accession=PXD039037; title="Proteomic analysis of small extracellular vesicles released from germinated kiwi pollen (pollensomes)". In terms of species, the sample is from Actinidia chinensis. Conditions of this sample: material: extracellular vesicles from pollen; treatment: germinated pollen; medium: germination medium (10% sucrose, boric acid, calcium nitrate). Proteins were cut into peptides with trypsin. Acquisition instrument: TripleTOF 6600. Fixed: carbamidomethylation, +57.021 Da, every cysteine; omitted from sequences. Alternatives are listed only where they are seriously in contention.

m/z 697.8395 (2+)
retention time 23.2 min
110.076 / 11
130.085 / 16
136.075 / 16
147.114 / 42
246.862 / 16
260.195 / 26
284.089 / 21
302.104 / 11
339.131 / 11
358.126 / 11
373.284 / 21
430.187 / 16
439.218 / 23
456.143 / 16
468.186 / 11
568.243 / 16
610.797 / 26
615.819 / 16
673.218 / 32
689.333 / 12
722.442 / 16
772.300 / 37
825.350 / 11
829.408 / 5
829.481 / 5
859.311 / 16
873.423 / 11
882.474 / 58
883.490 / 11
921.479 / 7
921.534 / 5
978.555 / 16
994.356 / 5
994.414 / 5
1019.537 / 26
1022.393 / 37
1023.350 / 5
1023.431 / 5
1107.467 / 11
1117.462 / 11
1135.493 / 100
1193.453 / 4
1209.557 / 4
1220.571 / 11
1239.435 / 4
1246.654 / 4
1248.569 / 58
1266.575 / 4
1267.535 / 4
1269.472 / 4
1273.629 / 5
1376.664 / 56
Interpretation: SSNSHCVSYLIK (0.99)
Calculated monoisotopic mass: 1393.6660 Da
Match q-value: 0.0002
Protein match: Sucrose-phosphate synthase (CEY00_Acc06472, A0A2R6RG28)
Residues: 912-923
Taxon: Actinidia chinensis
Precursor neutral mass: 1393.664 Da
Order not shown by the fragments: N3-S4, S8-Y9
Annotation:
ion	m/z
y1-17	130.085
imm. Y	136.075
y1	147.114
y2	260.195
y3	373.284
b10(2+)	568.243
y10(2+)	610.797
prec-17(2+)	689.333
y6	722.442
b7	772.300
y7	882.474
y8	1019.537
b9	1022.393
b10-18	1117.462
b10	1135.493
a11	1220.571
b11	1248.569